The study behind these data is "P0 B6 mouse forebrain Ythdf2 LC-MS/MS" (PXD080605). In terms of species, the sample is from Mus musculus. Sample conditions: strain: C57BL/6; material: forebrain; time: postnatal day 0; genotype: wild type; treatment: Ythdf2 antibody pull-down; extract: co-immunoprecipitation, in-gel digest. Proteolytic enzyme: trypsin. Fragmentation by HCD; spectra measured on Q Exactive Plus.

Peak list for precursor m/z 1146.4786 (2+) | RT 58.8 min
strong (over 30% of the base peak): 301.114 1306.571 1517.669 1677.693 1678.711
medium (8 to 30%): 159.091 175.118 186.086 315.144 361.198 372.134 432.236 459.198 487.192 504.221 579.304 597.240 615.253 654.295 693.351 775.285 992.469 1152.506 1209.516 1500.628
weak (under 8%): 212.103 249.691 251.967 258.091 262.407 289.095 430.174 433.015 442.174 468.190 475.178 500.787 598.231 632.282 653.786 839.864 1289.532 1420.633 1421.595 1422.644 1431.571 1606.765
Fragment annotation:
y1 175.118
y2 361.198
y3 432.236
y4 579.304
y5 693.351
y8 992.469
y9 1152.506
y10 1209.516
y11 1306.571
y11^2 653.786
y12 1420.633
y13 1517.669
y14 1677.693
b2 186.086
b3 301.114
b4 487.192
b5 615.253
b6 775.285
y11-NH3 1289.532
y13-NH3 1500.628
b5-H2O 597.240
b5-NH3 598.231
a4 459.198
int PN 212.103
int C[Carbamidomethyl]P 258.091
int QC[Carbamidomethyl] 289.095
int WQ 315.144
int C[Carbamidomethyl]PN 372.134
int DWQ 430.174
int WQC[Carbamidomethyl] 475.178
int NQNF 504.221
imm(W) 159.091
Possible peptides:
1. [Carbamidomethyl]-AGDWQC[Carbamidomethyl]PNPGC[Carbamidomethyl]GNQNFAWR (0.70)